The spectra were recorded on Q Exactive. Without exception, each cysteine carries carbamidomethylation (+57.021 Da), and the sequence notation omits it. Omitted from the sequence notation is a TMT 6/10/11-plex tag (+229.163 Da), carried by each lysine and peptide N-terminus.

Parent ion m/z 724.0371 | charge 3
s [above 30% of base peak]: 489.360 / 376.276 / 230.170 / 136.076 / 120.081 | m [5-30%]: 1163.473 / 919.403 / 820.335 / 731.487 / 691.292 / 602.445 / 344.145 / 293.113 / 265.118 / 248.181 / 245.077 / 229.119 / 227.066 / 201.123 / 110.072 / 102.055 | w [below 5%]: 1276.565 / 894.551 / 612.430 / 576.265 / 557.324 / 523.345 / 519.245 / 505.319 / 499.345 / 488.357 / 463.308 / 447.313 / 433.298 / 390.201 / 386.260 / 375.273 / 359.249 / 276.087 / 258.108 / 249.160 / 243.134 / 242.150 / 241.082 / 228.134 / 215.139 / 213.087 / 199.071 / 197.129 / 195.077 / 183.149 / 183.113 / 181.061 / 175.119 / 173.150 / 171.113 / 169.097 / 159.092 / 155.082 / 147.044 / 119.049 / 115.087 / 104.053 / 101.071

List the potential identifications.
CEGDEVEDLYELLK (0.99)

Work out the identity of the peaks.
376.276 -> y1 | 489.360 -> y2 | 602.445 -> y3 | 731.487 -> y4 | 894.551 -> y5 | 390.201 -> b1 | 519.245 -> b2 | 576.265 -> b3 | 691.292 -> b4 | 820.335 -> b5 | 919.403 -> b6 | 1163.473 -> b8 | 1276.565 -> b9 | 359.249 -> y1-NH3 | 201.123 -> internal EV-CO | 215.139 -> internal EL-CO | 227.066 -> internal DE-H2O | 229.119 -> internal EV | 243.134 -> internal EL | 245.077 -> internal DE | 265.118 -> internal YE-CO | 293.113 -> internal YE | 344.145 -> internal DEV | 102.055 -> E immonium | 136.076 -> Y immonium | 230.170 -> tag ion

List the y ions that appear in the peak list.
y1, y2, y3, y4 and y5.